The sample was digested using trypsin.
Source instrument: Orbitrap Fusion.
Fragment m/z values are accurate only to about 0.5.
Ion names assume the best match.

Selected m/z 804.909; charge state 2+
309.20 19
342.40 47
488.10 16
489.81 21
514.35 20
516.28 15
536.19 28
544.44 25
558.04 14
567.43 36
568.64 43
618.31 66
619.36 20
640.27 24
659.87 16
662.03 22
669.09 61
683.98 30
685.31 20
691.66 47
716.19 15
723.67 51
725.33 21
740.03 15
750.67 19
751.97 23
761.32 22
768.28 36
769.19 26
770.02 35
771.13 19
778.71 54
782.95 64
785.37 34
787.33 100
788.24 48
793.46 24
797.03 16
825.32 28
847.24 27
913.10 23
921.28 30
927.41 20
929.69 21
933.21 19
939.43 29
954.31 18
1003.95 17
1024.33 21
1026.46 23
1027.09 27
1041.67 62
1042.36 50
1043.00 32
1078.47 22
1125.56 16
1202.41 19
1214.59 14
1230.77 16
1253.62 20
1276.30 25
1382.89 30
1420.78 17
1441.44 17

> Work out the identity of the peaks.
567.43,y5
825.32,y7
1041.67,y9
1382.89,y12
342.40,b3
568.64,b5
1230.77,b11

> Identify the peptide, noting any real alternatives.
IIDILSEEETSFGR (prob. 99%)

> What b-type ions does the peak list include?
b3, b5 and b11.

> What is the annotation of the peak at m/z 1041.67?
It is y9 at m/z 1041.67: the last 9 residues (SEEETSFGR), charge 1+.

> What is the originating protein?
Alanine--tRNA ligase (KP509_17G026800, A0A8T2SWV6), residues 380 to 393.